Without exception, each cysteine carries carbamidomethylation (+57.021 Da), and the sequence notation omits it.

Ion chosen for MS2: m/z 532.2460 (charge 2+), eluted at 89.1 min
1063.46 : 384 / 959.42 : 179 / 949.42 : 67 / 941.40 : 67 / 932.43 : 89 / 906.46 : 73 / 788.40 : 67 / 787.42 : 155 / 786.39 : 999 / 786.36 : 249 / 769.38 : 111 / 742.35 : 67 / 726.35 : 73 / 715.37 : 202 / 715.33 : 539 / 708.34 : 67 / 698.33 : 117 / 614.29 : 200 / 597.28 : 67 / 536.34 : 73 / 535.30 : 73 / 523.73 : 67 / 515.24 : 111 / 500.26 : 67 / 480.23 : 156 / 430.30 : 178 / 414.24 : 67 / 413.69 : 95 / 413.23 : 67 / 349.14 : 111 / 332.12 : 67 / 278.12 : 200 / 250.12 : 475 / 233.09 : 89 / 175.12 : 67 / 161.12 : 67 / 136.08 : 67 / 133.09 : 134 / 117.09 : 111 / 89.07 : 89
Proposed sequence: NYATNSHTR
P(correct): 99%
Formula: C43H66N16O16
Intensity explained: 42%
Bonds covered: 6 of 8
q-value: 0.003
Peptide ends: one end was not made by the enzyme
Order not fixed by the main ion series: N1-Y2, H7-T8
Assignments: 175.12 y1; 413.23 y3; 500.26 y4; 614.29 y5; 786.39 y7; 278.12 b2; 349.14 b3; 597.28 y5-17; 698.33 y6-17; 932.43 y8-17; 332.12 b3-17; 250.12 a2; 523.73 prec-17(2+)

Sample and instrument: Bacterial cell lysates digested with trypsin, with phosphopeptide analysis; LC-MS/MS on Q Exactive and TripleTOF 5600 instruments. Recorded for this sample: organism: Helicobacter pylori. The peptides result from digestion with trypsin.